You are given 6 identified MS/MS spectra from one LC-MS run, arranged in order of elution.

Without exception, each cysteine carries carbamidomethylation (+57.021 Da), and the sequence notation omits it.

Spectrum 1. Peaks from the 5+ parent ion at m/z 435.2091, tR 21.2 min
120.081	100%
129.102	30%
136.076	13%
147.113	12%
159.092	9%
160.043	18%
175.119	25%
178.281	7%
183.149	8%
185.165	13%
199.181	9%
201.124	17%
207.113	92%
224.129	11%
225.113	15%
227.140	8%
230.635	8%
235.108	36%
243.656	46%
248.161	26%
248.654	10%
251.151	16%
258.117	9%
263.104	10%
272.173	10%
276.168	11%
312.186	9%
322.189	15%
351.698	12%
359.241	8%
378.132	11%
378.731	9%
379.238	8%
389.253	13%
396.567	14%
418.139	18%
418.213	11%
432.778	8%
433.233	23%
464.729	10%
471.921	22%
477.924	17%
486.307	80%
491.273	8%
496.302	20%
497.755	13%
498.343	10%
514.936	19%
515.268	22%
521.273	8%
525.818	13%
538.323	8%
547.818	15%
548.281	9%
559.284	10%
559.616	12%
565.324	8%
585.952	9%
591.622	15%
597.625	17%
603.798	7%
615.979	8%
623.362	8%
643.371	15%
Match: SFFDDEEDHWKLHPITR
Est. probability: 0.99
Calculated mass: 2171.0072 Da; Share of listed intensity explained: 51%; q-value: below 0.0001; Organism: Mus musculus
Identified fragments:
120.081	100% [Imm-F]
129.102	30% [?]
136.076	13% [?]
147.113	12% [?]
159.092	9% [Imm-W]
160.043	18% [?]
175.119	25% [y_1]
178.281	7% [?]
183.149	8% [?]
185.165	13% [?]
199.181	9% [?]
201.124	17% [?]
207.113	92% [a_2]
224.129	11% [?]
225.113	15% [?]
227.140	8% [?]
230.635	8% [?]
235.108	36% [b_2]
243.656	46% [y_4++]
248.161	26% [?]
248.654	10% [?]
251.151	16% [int(LH)]
258.117	9% [?]
263.104	10% [int(FD)]
272.173	10% [?]
276.168	11% [y_2]
312.186	9% [y_5++]
322.189	15% [?]
351.698	12% [?]
359.241	8% [?]
378.132	11% [int(FDD)]
378.731	9% [?]
379.238	8% [?]
389.253	13% [y_3]
396.567	14% [y_9+++]
418.139	18% [?]
418.213	11% [?]
432.778	8% [y_7++]
433.233	23% [?]
464.729	10% [?]
471.921	22% [?]
477.924	17% [y_11+++]
486.307	80% [y_4]
491.273	8% [?]
496.302	20% [?]
497.755	13% [?]
498.343	10% [?]
514.936	19% [?]
515.268	22% [?]
521.273	8% [?]
525.818	13% [y_8++]
538.323	8% [?]
547.818	15% [?]
548.281	9% [?]
559.284	10% [y_13+++]
559.616	12% [y_13+++ isotope]
565.324	8% [int(HWKL)]
585.952	9% [?]
591.622	15% [?]
597.625	17% [y_14+++]
603.798	7% [?]
615.979	8% [?]
623.362	8% [y_5]
643.371	15% [?]

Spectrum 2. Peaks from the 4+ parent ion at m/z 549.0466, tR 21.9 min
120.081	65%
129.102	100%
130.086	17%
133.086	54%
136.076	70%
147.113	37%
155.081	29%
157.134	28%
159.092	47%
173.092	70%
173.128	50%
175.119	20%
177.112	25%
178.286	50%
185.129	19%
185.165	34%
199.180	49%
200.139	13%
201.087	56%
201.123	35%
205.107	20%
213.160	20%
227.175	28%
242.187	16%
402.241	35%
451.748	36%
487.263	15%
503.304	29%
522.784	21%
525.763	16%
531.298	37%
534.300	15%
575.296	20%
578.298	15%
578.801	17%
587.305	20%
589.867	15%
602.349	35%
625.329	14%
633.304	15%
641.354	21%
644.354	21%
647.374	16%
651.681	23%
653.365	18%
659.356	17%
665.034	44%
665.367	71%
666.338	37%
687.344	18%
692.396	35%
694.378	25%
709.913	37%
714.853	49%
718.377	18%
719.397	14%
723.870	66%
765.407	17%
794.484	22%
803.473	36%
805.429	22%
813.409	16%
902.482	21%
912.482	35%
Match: AEAGGLKEQELSWGLHQIVK
Est. probability: 0.90
Calculated mass: 2192.1590 Da; Share of listed intensity explained: 26%; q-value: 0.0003; Organism: Mus musculus
Identified fragments:
120.081	65% [?]
129.102	100% [y_1-H2O]
130.086	17% [y_1-NH3]
133.086	54% [?]
136.076	70% [?]
147.113	37% [y_1]
155.081	29% [?]
157.134	28% [?]
159.092	47% [Imm-W]
173.092	70% [a_2]
173.128	50% [?]
175.119	20% [?]
177.112	25% [?]
178.286	50% [?]
185.129	19% [?]
185.165	34% [?]
199.180	49% [?]
200.139	13% [?]
201.087	56% [b_2]
201.123	35% [?]
205.107	20% [?]
213.160	20% [?]
227.175	28% [?]
242.187	16% [?]
402.241	35% [?]
451.748	36% [?]
487.263	15% [?]
503.304	29% [?]
522.784	21% [?]
525.763	16% [?]
531.298	37% [?]
534.300	15% [y_9++]
575.296	20% [?]
578.298	15% [?]
578.801	17% [?]
587.305	20% [?]
589.867	15% [?]
602.349	35% [?]
625.329	14% [?]
633.304	15% [?]
641.354	21% [y_17+++]
644.354	21% [?]
647.374	16% [?]
651.681	23% [?]
653.365	18% [?]
659.356	17% [?]
665.034	44% [y_18+++]
665.367	71% [y_18+++ isotope]
666.338	37% [?]
687.344	18% [?]
692.396	35% [?]
694.378	25% [?]
709.913	37% [?]
714.853	49% [?]
718.377	18% [?]
719.397	14% [y_12++]
723.870	66% [?]
765.407	17% [?]
794.484	22% [y_7]
803.473	36% [?]
805.429	22% [?]
813.409	16% [?]
902.482	21% [?]
912.482	35% [?]

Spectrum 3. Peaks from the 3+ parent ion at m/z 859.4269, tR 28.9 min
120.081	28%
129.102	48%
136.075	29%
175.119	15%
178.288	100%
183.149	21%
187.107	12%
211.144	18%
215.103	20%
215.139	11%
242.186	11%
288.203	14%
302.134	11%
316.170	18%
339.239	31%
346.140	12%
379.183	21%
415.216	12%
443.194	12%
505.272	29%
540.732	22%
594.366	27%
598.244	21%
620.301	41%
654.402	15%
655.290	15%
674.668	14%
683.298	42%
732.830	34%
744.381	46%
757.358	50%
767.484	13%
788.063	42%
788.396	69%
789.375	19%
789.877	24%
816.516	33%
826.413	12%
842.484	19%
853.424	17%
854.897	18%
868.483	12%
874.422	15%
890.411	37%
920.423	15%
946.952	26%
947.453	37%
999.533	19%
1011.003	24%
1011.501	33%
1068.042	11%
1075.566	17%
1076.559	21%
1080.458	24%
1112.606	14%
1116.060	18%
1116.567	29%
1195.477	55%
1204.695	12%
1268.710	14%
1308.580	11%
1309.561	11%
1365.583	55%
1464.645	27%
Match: VDMPLKLAMIVGIDCYHDTTAGR
Est. probability: 0.99
Calculated mass: 2575.2597 Da; Share of listed intensity explained: 72%; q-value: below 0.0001; Organism: Mus musculus
Identified fragments:
120.081	28% [?]
129.102	48% [?]
136.075	29% [Imm-Y]
175.119	15% [y_1]
178.288	100% [?]
183.149	21% [int(PL-CO)]
187.107	12% [a_2]
211.144	18% [int(PL)]
215.103	20% [b_2]
215.139	11% [?]
242.186	11% [int(LK)]
288.203	14% [?]
302.134	11% [?]
316.170	18% [int(LAM)]
339.239	31% [int(PLK)]
346.140	12% [b_3]
379.183	21% [y_7++]
415.216	12% [?]
443.194	12% [b_4]
505.272	29% [y_5]
540.732	22% [y_9++]
594.366	27% [?]
598.244	21% [y_10++]
620.301	41% [y_6]
654.402	15% [int(PLKLAM)]
655.290	15% [?]
674.668	14% [?]
683.298	42% [y_12++]
732.830	34% [y_13++]
744.381	46% [y_20+++]
757.358	50% [y_7]
767.484	13% [?]
788.063	42% [y_21+++]
788.396	69% [y_21+++ isotope]
789.375	19% [y_14++]
789.877	24% [y_14++ isotope]
816.516	33% [?]
826.413	12% [?]
842.484	19% [?]
853.424	17% [parent-H2O+++]
854.897	18% [y_15++]
868.483	12% [b_8]
874.422	15% [?]
890.411	37% [y_16++]
920.423	15% [y_8]
946.952	26% [y_17++]
947.453	37% [y_17++ isotope]
999.533	19% [b_9]
1011.003	24% [y_18++]
1011.501	33% [y_18++ isotope]
1068.042	11% [?]
1075.566	17% [?]
1076.559	21% [?]
1080.458	24% [y_9]
1112.606	14% [b_10]
1116.060	18% [y_20++]
1116.567	29% [y_20++ isotope]
1195.477	55% [y_10]
1204.695	12% [?]
1268.710	14% [b_12]
1308.580	11% [y_11]
1309.561	11% [?]
1365.583	55% [y_12]
1464.645	27% [y_13]

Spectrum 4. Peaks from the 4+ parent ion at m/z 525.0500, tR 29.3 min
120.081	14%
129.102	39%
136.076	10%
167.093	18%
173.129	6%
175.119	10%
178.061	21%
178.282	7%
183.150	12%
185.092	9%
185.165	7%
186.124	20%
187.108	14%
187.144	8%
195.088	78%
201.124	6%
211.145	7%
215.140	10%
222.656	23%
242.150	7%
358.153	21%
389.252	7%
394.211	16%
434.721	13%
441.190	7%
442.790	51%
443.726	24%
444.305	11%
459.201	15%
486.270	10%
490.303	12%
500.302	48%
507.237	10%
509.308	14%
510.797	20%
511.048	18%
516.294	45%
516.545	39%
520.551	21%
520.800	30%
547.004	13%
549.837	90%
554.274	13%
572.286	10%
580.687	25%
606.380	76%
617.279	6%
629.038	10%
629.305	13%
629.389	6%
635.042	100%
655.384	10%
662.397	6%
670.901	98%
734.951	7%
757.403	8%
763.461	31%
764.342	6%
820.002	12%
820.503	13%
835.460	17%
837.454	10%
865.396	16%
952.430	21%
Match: GHYTIGKEIVDLVLDRIR
Est. probability: 0.99
Calculated mass: 2096.1742 Da; Share of listed intensity explained: 72%; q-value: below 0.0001; Organism: Mus musculus
Identified fragments:
120.081	14% [?]
129.102	39% [?]
136.076	10% [Imm-Y]
167.093	18% [a_2]
173.129	6% [?]
175.119	10% [y_1]
178.061	21% [?]
178.282	7% [?]
183.150	12% [?]
185.092	9% [?]
185.165	7% [?]
186.124	20% [int(GK)]
187.108	14% [?]
187.144	8% [int(TI-CO)]
195.088	78% [b_2]
201.124	6% [?]
211.145	7% [?]
215.140	10% [int(TI)]
222.656	23% [y_3++]
242.150	7% [?]
358.153	21% [b_3]
389.252	7% [?]
394.211	16% [?]
434.721	13% [b_8-H2O++]
441.190	7% [b_4-H2O]
442.790	51% [y_7++]
443.726	24% [b_8++]
444.305	11% [y_3]
459.201	15% [b_4]
486.270	10% [?]
490.303	12% [y_12+++]
500.302	48% [y_8++]
507.237	10% [?]
509.308	14% [y_13+++]
510.797	20% [y_17++++]
511.048	18% [y_17++++ isotope]
516.294	45% [?]
516.545	39% [?]
520.551	21% [parent-H2O++++]
520.800	30% [parent-NH3++++]
547.004	13% [y_14+++]
549.837	90% [y_9++]
554.274	13% [b_5-H2O]
572.286	10% [b_5]
580.687	25% [y_15+++]
606.380	76% [y_10++]
617.279	6% [?]
629.038	10% [?]
629.305	13% [b_6]
629.389	6% [?]
635.042	100% [y_16+++]
655.384	10% [?]
662.397	6% [?]
670.901	98% [y_11++]
734.951	7% [y_12++]
757.403	8% [b_7]
763.461	31% [y_13++]
764.342	6% [?]
820.002	12% [y_14++]
820.503	13% [y_14++ isotope]
835.460	17% [?]
837.454	10% [?]
865.396	16% [?]
952.430	21% [?]

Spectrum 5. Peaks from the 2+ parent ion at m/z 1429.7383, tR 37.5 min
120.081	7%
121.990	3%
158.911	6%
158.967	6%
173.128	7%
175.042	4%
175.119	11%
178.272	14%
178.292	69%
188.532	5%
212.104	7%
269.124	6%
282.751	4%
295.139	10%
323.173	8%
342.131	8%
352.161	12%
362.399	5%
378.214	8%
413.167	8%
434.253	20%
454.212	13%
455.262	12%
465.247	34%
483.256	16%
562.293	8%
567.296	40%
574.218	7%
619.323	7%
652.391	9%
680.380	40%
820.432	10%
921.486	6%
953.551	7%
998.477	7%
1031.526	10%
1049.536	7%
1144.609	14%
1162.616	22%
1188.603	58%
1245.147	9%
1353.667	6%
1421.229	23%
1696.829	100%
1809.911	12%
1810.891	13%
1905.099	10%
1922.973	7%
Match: GPGGTLPGPAMLIPELCYLTGLTDKMR
Est. probability: 0.90
Calculated mass: 2857.4540 Da; Share of listed intensity explained: 64%; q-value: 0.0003; Organism: Mus musculus
Identified fragments:
120.081	7% [?]
121.990	3% [?]
158.911	6% [?]
158.967	6% [?]
173.128	7% [?]
175.042	4% [?]
175.119	11% [y_1]
178.272	14% [?]
178.292	69% [?]
188.532	5% [?]
212.104	7% [b_3]
269.124	6% [b_4]
282.751	4% [?]
295.139	10% [?]
323.173	8% [int(PGPA)]
342.131	8% [?]
352.161	12% [b_5-H2O]
362.399	5% [?]
378.214	8% [?]
413.167	8% [?]
434.253	20% [y_3]
454.212	13% [int(PGPAM)]
455.262	12% [a_6]
465.247	34% [b_6-H2O]
483.256	16% [b_6]
562.293	8% [b_7-H2O]
567.296	40% [int(PGPAML)]
574.218	7% [?]
619.323	7% [b_8-H2O]
652.391	9% [?]
680.380	40% [?]
820.432	10% [y_7]
921.486	6% [y_8]
953.551	7% [?]
998.477	7% [?]
1031.526	10% [b_12-H2O]
1049.536	7% [b_12]
1144.609	14% [b_13-H2O]
1162.616	22% [b_13]
1188.603	58% [y_21++]
1245.147	9% [y_22++]
1353.667	6% [?]
1421.229	23% [parent-NH3++]
1696.829	100% [y_14]
1809.911	12% [y_15]
1810.891	13% [?]
1905.099	10% [?]
1922.973	7% [y_16]

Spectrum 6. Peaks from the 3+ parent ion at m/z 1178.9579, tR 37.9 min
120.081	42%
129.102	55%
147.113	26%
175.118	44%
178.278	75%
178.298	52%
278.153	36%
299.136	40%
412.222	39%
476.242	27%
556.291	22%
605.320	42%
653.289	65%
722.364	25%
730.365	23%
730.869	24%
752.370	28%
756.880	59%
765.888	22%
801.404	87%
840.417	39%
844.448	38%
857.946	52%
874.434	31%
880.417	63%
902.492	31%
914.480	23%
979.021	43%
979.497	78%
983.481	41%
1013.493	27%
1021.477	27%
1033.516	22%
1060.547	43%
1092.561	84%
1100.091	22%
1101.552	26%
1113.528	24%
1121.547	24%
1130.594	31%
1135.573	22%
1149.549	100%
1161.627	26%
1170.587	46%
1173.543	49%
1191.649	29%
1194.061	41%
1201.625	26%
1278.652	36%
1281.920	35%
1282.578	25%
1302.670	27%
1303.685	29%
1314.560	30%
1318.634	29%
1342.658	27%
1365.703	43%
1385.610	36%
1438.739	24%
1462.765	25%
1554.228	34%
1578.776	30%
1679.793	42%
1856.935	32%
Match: TTSHGRVGATAAVYSAAILEYLTAEVLELAGNASK
Est. probability: 0.90
Calculated mass: 3533.8366 Da; Share of listed intensity explained: 31%; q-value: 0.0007
Identified fragments:
120.081	42% [?]
129.102	55% [y_1-H2O]
147.113	26% [y_1]
175.118	44% [?]
178.278	75% [?]
178.298	52% [?]
278.153	36% [?]
299.136	40% [?]
412.222	39% [?]
476.242	27% [y_5]
556.291	22% [?]
605.320	42% [b_13++]
653.289	65% [?]
722.364	25% [b_7-NH3]
730.365	23% [b_15++]
730.869	24% [b_15++ isotope]
752.370	28% [?]
756.880	59% [b_16-H2O++]
765.888	22% [b_16++]
801.404	87% [b_17++]
840.417	39% [?]
844.448	38% [?]
857.946	52% [b_18++]
874.434	31% [?]
880.417	63% [?]
902.492	31% [y_9]
914.480	23% [b_19++]
979.021	43% [b_20++]
979.497	78% [?]
983.481	41% [?]
1013.493	27% [?]
1021.477	27% [?]
1033.516	22% [?]
1060.547	43% [b_21++]
1092.561	84% [b_12-H2O]
1100.091	22% [?]
1101.552	26% [?]
1113.528	24% [?]
1121.547	24% [?]
1130.594	31% [y_11]
1135.573	22% [?]
1149.549	100% [?]
1161.627	26% [?]
1170.587	46% [?]
1173.543	49% [?]
1191.649	29% [?]
1194.061	41% [?]
1201.625	26% [y_12]
1278.652	36% [?]
1281.920	35% [?]
1282.578	25% [?]
1302.670	27% [y_13]
1303.685	29% [?]
1314.560	30% [?]
1318.634	29% [?]
1342.658	27% [?]
1365.703	43% [?]
1385.610	36% [?]
1438.739	24% [?]
1462.765	25% [?]
1554.228	34% [?]
1578.776	30% [?]
1679.793	42% [?]
1856.935	32% [?]

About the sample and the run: The sample analysed here came from Mus musculus. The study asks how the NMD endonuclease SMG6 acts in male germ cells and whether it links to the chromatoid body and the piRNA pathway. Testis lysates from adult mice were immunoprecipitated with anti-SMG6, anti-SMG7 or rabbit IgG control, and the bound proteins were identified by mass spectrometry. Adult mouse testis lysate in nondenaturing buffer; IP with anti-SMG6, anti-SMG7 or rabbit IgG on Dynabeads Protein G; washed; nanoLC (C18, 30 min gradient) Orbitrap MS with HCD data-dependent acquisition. Sample details: material: chromatoid body from testis; genotype: control (Smg6 floxed, Ngn3-Cre negative); extract: DDX4 immunoprecipitation (chromatoid body isolation). The digesting enzyme was trypsin. For these measurements the instrument was LTQ Orbitrap Elite and fragmentation was done by HCD.